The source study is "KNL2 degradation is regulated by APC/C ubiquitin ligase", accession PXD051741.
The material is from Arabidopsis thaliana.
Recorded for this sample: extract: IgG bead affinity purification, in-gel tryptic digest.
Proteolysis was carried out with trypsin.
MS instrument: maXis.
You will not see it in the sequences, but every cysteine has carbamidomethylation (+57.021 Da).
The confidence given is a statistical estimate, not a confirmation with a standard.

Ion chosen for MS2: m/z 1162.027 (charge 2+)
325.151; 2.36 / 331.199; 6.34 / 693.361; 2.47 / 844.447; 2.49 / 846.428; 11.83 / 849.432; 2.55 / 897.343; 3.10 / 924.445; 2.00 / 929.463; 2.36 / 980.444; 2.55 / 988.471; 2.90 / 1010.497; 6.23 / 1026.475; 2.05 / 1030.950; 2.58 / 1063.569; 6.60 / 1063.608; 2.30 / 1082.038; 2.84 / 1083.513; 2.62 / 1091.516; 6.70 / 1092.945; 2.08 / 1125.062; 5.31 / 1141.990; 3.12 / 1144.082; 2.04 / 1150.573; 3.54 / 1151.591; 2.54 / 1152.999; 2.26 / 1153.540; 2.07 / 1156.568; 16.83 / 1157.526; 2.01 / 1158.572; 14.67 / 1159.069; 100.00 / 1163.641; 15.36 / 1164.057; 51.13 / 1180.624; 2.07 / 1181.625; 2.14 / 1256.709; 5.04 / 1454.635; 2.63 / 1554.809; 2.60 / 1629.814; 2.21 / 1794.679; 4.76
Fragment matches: 331.199 -> y3 | 1454.635 -> y14 | 1026.475 -> y22 2+ | 988.471 -> y10-H2O | 325.151 -> b4-H2O
Peptide call: AEAAAAGGGNVFDEGDTAAM(ox)AVSPK
Match confidence: 0.60
Could also be: another sequence or form (prob. 0.40)
Measured neutral mass: 2322.039 Da